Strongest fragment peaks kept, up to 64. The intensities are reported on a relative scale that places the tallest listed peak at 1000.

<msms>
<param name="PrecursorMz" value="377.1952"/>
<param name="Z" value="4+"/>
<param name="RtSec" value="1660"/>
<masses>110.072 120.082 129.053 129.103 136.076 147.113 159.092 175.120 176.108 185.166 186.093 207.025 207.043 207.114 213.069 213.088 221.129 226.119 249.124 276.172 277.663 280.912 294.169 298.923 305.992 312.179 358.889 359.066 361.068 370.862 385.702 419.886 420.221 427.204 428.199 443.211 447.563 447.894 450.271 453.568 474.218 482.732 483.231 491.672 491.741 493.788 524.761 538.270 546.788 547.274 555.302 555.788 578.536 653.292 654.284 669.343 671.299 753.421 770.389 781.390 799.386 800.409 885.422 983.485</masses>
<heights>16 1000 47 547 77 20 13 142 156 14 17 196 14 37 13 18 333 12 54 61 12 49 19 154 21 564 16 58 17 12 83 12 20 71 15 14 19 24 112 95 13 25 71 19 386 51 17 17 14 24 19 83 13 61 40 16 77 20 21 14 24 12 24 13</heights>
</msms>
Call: FTFKPDTNKDHR (confidence 0.99)
Modified residues: none | Formula: C67H100N20O20 | Monoisotopic mass: 1504.7423 Da | Mass error: +6.2 ppm | Protein match: Pseudouridylate synthase PUS7L (PUS7L, Q9H0K6) | Location: 231-242 | Species: Homo sapiens | Observed mass: 1504.752 Da | Residues the ladder does not order: none
Peak annotations: 110.072 (H immonium) | 120.082 (F immonium) | 175.120 (y1) | 213.088 (internal PD) | 221.129 (a2) | 249.124 (b2) | 276.172 (internal FK) | 294.169 (y2-18) | 312.179 (y2) | 370.862 (y9(3+)) | 385.702 (y6(2+)) | 419.886 (y10(3+)) | 427.204 (y3) | 443.211 (y7(2+)) | 453.568 (y11(3+)) | 482.732 (y8-18(2+)) | 483.231 (y8-17(2+)) | 491.741 (y8(2+)) | 538.270 (y4-17) | 546.788 (y9-18(2+)) | 547.274 (y9-17(2+)) | 555.302 (y4) | 555.788 (y9(2+)) | 669.343 (y5) | 671.299 (internal PDTNKD) | 770.389 (y6) | 885.422 (y7)

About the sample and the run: The specimen is from Homo sapiens. The enzyme used for digestion was trypsin. Fragmentation was carried out by HCD.